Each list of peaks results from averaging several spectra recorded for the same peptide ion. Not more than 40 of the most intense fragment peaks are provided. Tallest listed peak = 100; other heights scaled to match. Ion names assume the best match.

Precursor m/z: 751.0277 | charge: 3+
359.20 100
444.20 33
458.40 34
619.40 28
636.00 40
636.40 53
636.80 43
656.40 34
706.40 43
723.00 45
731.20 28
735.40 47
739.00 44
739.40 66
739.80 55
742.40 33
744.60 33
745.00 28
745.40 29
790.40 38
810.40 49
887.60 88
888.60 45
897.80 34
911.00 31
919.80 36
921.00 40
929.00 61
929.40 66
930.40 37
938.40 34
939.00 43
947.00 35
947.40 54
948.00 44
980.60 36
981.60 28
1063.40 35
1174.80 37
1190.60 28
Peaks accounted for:
359.20: y(3)
458.40: y(4)
790.40: y(8)
887.60: y(9)
1174.80: y(12)
636.40: y(13)^2+
810.40: y(17)^2+
980.60: b(10)
1190.60: b(12)
731.20: b(15)^2+
897.80: b(19)^2+
947.40: b(20)^2+
745.00: precursor-H2O^3+
888.60: y(9) isotope
981.60: b(10) isotope
Top candidate: SKEEASSSSSPLSSPSSSAVPSR - 90%
PTMs: none
Formula: C90H151N27O40
Monoisotopic mass: 2250.0612 Da
Matched intensity: 40%
Bonds covered: 8 of 22
Order not shown by the fragments: S1-S6, S16-A19, P21-R23

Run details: Material from Danio rerio was analysed. The fragments were produced by CID. Expect fragment mass errors of up to 0.5 m/z.